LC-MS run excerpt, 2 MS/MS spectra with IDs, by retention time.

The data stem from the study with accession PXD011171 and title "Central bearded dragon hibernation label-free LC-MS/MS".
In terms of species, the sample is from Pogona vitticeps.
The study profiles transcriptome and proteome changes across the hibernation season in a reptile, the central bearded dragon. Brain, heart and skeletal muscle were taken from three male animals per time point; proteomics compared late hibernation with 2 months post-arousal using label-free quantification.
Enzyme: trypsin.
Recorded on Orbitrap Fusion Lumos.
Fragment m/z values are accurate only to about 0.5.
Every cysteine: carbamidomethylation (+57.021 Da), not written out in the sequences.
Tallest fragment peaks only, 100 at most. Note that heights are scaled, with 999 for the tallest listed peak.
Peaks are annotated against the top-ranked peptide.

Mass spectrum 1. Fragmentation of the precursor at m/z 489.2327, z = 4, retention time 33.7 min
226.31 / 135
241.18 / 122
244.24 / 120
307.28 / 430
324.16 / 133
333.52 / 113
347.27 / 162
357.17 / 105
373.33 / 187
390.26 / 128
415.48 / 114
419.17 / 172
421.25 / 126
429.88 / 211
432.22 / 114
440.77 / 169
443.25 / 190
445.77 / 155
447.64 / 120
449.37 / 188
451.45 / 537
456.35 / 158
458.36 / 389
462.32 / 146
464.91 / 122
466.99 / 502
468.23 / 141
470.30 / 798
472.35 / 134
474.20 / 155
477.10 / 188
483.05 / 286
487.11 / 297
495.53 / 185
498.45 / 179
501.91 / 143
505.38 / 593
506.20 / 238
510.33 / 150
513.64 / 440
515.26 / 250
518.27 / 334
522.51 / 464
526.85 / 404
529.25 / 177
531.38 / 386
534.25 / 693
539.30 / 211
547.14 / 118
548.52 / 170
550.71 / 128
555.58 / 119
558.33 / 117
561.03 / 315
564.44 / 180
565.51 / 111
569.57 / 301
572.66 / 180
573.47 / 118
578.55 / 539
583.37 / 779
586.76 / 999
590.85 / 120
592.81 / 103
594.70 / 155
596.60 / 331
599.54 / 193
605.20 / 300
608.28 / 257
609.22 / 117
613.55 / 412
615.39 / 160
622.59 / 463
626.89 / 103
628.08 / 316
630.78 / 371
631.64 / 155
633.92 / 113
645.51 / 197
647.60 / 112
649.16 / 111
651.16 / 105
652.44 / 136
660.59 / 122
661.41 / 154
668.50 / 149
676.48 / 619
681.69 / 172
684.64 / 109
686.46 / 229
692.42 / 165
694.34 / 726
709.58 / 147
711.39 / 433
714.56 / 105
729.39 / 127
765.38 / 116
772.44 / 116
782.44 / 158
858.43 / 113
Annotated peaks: 244.24 b2+ or b4++ | 307.28 y2+ | 373.33 b3+ | 458.36 b8++ | 470.30 y3+ | 522.51 b9++ | 583.37 y4+ | 586.76 b10++ | 613.55 y10++ | 615.39 b5+ | 622.59 b11++ | 686.46 b12++ | 711.39 y5+ | 729.39 b6+ | 782.44 y6+ | 858.43 b7+
Plausible peptides:
* RSENKNEGQEAQLYCK | 99%
Share of listed intensity explained: 26%; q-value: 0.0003; Taxon: Pogona vitticeps

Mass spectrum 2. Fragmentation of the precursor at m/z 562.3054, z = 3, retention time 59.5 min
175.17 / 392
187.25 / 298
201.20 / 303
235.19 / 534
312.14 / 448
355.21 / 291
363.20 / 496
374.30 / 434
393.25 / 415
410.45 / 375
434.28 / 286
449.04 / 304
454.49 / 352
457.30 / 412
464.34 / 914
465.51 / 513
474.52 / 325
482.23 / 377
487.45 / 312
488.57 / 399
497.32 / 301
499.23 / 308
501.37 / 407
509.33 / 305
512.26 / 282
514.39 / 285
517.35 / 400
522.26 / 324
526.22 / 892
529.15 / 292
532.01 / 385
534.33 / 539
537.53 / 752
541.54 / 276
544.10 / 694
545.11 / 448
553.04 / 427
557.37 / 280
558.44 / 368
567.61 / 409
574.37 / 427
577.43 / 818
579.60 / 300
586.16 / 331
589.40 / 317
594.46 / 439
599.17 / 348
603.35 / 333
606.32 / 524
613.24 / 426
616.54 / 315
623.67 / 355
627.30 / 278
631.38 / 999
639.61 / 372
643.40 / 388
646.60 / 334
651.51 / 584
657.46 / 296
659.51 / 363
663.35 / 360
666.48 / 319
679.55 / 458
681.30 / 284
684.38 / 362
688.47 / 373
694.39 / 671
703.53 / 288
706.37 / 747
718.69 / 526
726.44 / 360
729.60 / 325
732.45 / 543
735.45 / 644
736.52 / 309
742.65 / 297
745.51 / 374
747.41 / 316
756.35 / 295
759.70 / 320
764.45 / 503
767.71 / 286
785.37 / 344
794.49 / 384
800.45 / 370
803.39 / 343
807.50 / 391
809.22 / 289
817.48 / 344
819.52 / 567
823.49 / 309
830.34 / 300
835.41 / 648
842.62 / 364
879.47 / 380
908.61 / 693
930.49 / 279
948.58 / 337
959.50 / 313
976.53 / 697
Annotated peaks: 175.17 y1+ | 355.21 b8++ | 499.23 b6+ | 537.53 y9++ | 651.51 y5+ | 756.35 b15++ | 764.45 y6+ | 807.50 y15++ | 879.47 y7+ | 976.53 y8+
Plausible peptides:
* AANNGALPPDLSYIIR | 99%
Share of listed intensity explained: 11%; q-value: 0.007; Taxon: Pogona vitticeps